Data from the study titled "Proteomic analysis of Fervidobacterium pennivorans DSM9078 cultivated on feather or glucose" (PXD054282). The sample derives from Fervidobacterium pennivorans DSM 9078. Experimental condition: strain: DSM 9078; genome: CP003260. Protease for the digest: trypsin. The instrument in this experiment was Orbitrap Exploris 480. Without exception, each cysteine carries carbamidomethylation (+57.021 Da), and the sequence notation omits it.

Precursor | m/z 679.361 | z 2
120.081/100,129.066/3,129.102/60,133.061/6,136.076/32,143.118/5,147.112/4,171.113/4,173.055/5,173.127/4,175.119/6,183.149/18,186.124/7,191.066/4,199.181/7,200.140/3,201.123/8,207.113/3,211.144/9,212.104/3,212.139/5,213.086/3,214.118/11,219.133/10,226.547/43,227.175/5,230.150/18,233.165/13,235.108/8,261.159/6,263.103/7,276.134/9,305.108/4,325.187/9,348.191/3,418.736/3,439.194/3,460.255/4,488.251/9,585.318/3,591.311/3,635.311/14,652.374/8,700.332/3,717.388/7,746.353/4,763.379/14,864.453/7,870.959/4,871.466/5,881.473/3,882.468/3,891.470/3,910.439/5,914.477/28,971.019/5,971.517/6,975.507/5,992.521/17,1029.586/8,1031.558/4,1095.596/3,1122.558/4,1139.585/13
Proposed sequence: TKPLNYFQFLS
Probability: 0.99
Other possibilities: none
Modified residues: none | Molecular formula: C66H96N14O17 | Calculated monoisotopic mass: 1356.7078 Da | Bond coverage: 5 of 10 | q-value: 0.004 | Species: Fervidobacterium pennivorans | Neutral mass: 1356.707 Da
Peak assignments:
120.081/100 imm(F),129.066/3 ?,129.102/60 ?,133.061/6 ?,136.076/32 imm(Y),143.118/5 ?,147.112/4 ?,171.113/4 ?,173.055/5 ?,173.127/4 ?,175.119/6 ?,183.149/18 ?,186.124/7 ?,191.066/4 ?,199.181/7 ?,200.140/3 ?,201.123/8 y2-H2O,207.113/3 ?,211.144/9 ?,212.104/3 ?,212.139/5 b2-H2O,213.086/3 ?,214.118/11 ?,219.133/10 y2,226.547/43 ?,227.175/5 ?,230.150/18 b2,233.165/13 ?,235.108/8 ?,261.159/6 ?,263.103/7 ?,276.134/9 ?,305.108/4 ?,325.187/9 PLN internal,348.191/3 y3-H2O,418.736/3 ?,439.194/3 YFQ internal,460.255/4 ?,488.251/9 b8-NH3^2,585.318/3 ?,591.311/3 ?,635.311/14 ?,652.374/8 ?,700.332/3 ?,717.388/7 b6,746.353/4 ?,763.379/14 PLNYFQ internal,864.453/7 b7,870.959/4 ?,871.466/5 ?,881.473/3 ?,882.468/3 ?,891.470/3 ?,910.439/5 ?,914.477/28 ?,971.019/5 ?,971.517/6 ?,975.507/5 b8-NH3,992.521/17 b8,1029.586/8 ?,1031.558/4 ?,1095.596/3 ?,1122.558/4 b9-NH3,1139.585/13 b9